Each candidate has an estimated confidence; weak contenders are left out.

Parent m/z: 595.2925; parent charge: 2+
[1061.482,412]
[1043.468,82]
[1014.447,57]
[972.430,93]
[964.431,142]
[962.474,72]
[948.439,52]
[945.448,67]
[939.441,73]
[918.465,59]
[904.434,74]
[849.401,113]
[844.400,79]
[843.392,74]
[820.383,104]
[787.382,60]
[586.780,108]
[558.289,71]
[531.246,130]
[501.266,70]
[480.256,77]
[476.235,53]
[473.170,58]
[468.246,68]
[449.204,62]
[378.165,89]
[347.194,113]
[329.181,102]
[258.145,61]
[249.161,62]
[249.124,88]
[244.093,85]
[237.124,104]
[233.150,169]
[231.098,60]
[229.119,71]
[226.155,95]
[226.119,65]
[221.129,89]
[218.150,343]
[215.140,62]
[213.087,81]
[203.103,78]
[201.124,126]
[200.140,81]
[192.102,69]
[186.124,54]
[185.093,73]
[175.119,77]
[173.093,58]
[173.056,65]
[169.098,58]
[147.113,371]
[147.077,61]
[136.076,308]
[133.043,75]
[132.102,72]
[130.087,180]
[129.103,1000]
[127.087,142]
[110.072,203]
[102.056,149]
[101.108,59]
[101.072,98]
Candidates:
* KPDMELEEAK (prob. 99%)
PTMs: none; Theoretical neutral mass: 1188.5696 Da; Source protein: Proteasome subunit beta (LOC116296187, A0A6P8I530); Position in protein: 185-194; Measured neutral mass: 1188.570 Da; Termini: one end was not made by the enzyme
Annotation:
- a1, 101.108
- E immonium, 102.056
- y1-H2O, 129.103
- y1-NH3, 130.087
- y1, 147.113
- y2-H2O, 200.140
- y2-NH3, 201.124
- y2, 218.150
- b2, 226.155
- y3-H2O, 329.181
- y3, 347.194
- int. PDME, 473.170
- y4, 476.235
- y9++, 531.246
- p-NH3++, 586.780
- b7, 843.392
- b7 13C, 844.400
- y7, 849.401
- y8, 964.431
- b8, 972.430
- b9, 1043.468
- y9, 1061.482

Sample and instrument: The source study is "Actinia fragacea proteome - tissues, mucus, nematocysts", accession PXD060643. Taxon: Actinia fragacea. SDT lysis with sonication (tissues homogenised), FASP with trypsin digestion, C18 desalting; nano-LC-MS/MS on PepMap C18 column, Q Exactive HF, positive mode, data-dependent top-15 acquisition. Conditions of this sample: extract: SDT buffer protein extract, trypsin digest. The enzyme used for digestion was trypsin. The mass spectrometer used was Q Exactive HF, with HCD as the fragmentation method.